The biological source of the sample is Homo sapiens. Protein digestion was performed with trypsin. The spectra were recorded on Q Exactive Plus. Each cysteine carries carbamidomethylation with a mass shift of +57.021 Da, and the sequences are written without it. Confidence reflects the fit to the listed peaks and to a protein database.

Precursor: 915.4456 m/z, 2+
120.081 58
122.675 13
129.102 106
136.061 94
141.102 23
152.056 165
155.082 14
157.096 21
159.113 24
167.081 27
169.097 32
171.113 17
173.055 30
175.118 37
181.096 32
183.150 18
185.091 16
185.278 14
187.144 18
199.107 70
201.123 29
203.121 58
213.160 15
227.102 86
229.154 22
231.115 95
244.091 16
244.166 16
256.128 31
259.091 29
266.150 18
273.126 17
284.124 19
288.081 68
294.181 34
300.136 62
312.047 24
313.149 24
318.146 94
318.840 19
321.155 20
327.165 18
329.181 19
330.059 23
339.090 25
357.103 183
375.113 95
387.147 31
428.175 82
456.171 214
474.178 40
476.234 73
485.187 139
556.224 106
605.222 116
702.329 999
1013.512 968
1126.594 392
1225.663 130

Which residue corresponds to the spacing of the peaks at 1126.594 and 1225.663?
Peak-to-peak difference 99.069; matches valine (V), residue mass 99.068.

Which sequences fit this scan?
DGDSVMVLPTIPEEEAK
Confidence in the match: 99%

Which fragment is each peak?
[(476.234, "y4"), (702.329, "y6"), (1013.512, "y9"), (1126.594, "y10"), (1225.663, "y11"), (173.055, "b2"), (288.081, "b3"), (375.113, "b4"), (474.178, "b5"), (605.222, "b6"), (129.102, "y1-H2O"), (201.123, "y2-NH3"), (329.181, "y3-H2O"), (357.103, "b4-H2O"), (456.171, "b5-H2O"), (171.113, "int. PT-CO"), (181.096, "int. PT-H2O"), (199.107, "int. PT"), (203.121, "int. VM-CO"), (213.160, "int. VL"), (227.102, "int. PE"), (231.115, "int. VM"), (259.091, "int. EE"), (300.136, "int. SVM-H2O"), (318.146, "int. SVM"), (485.187, "int. PEEE"), (556.224, "int. PEEEA")]